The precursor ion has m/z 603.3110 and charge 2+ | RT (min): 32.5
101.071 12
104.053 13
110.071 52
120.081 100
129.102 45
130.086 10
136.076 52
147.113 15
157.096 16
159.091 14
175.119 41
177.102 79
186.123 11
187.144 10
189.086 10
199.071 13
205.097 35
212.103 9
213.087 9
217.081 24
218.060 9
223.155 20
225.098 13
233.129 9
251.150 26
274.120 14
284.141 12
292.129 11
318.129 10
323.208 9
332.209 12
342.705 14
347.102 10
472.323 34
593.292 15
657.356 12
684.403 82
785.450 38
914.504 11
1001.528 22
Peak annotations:
m/z 120.081: imm(F)
m/z 175.119: y1
m/z 177.102: a2
m/z 189.086: int. SE-28
m/z 199.071: int. SE-18
m/z 205.097: b2
m/z 213.087: int. PD
m/z 217.081: int. SE
m/z 274.120: b3-18
m/z 292.129: b3
m/z 318.129: int. SET
m/z 342.705: y6^2
m/z 472.323: y4
m/z 684.403: y6
m/z 785.450: y7
m/z 1001.528: y9
Top candidate: GFSETPDALIR
P(correct): 0.99
Modified residues: none | Formula: C53H84N14O18 | Precursor mass error: -1.1 ppm | Cleavages seen: 6 of 10 | Protein: EGF-like domain-containing protein (LOC106606371, A0A1S3S0Q1) | Species: Salmo salar | Neutral mass: 1204.607 Da | Peptide ends: one end was not made by the enzyme

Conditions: The sample was prepared from Salmo salar. Recorded for this sample: material: blood serum. The enzyme used for digestion was trypsin. Fragmentation: HCD; instrument: Q Exactive.